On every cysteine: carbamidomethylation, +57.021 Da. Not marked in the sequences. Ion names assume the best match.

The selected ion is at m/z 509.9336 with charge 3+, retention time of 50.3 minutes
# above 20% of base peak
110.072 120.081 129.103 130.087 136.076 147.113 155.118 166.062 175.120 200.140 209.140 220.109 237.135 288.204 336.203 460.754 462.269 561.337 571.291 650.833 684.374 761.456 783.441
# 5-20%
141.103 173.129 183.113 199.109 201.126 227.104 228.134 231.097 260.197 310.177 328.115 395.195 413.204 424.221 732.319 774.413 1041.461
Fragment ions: 200.140 -> a2, 110.072 -> immonium H, 147.113 -> y1, 129.103 -> y1-H2O, 136.076 -> immonium Y, 130.087 -> y1-NH3, 650.833 -> y11^2, 260.197 -> y2, 228.134 -> b2
Best match: NIPEGSHQYELLK
Match confidence: 90%
Not ruled out: nothing close
Modified residues: none; Chemical formula: C68H106N18O22; Calculated mass: 1526.7729 Da; Matched intensity: 27%; Backbone bonds with an ion: 3 of 12; Order not shown by the fragments: N1-I2, P3-L11
Likely also present: VHVIFNYK/2 at m/z 510.29, with 237.135 -> b2, 310.177 -> y2, 336.203 -> b3, 424.221 -> y3, 571.291 -> y4, 684.374 -> y5, 783.441 -> y6

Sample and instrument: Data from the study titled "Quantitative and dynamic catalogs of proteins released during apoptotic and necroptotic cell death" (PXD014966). Taxonomy: Homo sapiens. Sample details: time: 7 h; method: label-free. Protein digestion was performed with trypsin. Acquired with HCD fragmentation.